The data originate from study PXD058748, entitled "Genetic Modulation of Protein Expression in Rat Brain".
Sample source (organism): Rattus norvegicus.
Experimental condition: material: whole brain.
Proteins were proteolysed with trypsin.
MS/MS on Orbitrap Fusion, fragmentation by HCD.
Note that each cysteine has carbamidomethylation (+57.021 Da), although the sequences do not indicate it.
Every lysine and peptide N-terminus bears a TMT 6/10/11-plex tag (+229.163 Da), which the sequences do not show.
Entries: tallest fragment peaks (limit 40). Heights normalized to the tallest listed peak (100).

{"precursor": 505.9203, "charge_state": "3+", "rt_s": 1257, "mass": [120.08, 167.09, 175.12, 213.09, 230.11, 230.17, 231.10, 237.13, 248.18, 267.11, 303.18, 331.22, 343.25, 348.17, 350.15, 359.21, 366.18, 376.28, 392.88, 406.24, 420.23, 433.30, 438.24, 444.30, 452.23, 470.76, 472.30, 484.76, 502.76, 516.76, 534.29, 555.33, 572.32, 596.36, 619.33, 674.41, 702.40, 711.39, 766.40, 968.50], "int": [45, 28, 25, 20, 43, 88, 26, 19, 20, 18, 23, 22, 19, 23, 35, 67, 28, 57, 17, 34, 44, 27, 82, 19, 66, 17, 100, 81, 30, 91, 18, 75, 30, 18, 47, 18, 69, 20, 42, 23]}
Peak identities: b1 at 359.21 | b2 at 472.30 | b3 at 619.33 | b4 at 766.40 | b5++ at 452.23 | b6++ at 516.76 | y2-H2O at 230.11 | y2-NH3 at 231.10 | b3-CH4SO at 555.33 | b4-CH4SO at 702.40 | b6-CH4SO at 968.50 | a1 at 331.22 | a2 at 444.30 | int. HEV-H2O at 348.17 | int. HEV at 366.18 | F immonium at 120.08 | cleaved tag at 230.17
Peptide matches:
  ELM(ox)FHEVHQT, probability 99%
Modifications: oxidation on M3; Elemental formula: C64[13C]4H103N16[15N]O20S; Error: +0.0 ppm; Bonds covered: 6 of 9; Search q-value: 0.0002; Taxon: Rattus norvegicus; Measured neutral mass: 1514.739 Da